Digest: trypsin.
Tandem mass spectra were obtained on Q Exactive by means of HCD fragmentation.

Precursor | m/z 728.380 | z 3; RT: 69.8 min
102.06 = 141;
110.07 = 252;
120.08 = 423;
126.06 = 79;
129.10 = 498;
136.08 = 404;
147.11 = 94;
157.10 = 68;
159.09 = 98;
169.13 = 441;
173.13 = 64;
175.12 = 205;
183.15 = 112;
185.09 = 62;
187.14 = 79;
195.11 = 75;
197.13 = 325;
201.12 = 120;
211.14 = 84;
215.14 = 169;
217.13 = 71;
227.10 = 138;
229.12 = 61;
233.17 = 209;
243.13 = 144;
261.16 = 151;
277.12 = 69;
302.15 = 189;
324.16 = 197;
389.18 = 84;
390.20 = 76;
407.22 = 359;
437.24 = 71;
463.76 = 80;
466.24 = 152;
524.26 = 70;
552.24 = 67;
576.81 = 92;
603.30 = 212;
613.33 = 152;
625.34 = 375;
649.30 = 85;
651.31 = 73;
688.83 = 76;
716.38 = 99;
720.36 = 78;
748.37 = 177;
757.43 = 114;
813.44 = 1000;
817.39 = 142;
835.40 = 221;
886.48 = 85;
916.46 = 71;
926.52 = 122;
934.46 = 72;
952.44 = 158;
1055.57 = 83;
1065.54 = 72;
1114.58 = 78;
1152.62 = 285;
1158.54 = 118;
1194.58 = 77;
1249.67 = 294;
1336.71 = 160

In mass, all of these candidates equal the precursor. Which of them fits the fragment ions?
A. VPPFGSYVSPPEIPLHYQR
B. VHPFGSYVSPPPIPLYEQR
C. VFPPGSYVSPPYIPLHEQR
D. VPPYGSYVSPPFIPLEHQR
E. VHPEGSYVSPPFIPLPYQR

Answer: A
Matches (b and y ions) = 18 for A, 1 for B, 10 for C, 3 for D and 2 for E.

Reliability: confident, 99%
Peak assignments: y6 (813.44); a2 (169.13); Imm-F (120.08); Imm-Y (136.08); y10++ (625.34); y6++ (407.22); b2 (197.13); y10 (1249.67); y9 (1152.62); Imm-H (110.07); y4 (603.30); y1 (175.12); int(PPE) (324.16); y4++ (302.15); b7 (748.37); int(EI-CO) (215.14); y11 (1336.71); y3 (466.24); int(EI) (243.13); Imm-E (102.06); int(PE) (227.10); y7 (926.52); int(IP-CO) (183.15); y5 (716.38); y9++ (576.81); int(PPFGSY) (649.30); int(IP) (211.14); int(PFGS) (389.18); y8 (1055.57); y7++ (463.76); int(PP) (195.11); int(PFGSYV) (651.31); b9 (934.46); b9-H2O (916.46); int(PPEI) (437.24); int(SP-CO) (157.10); int(PFGSY) (552.24); int(SP) (185.09)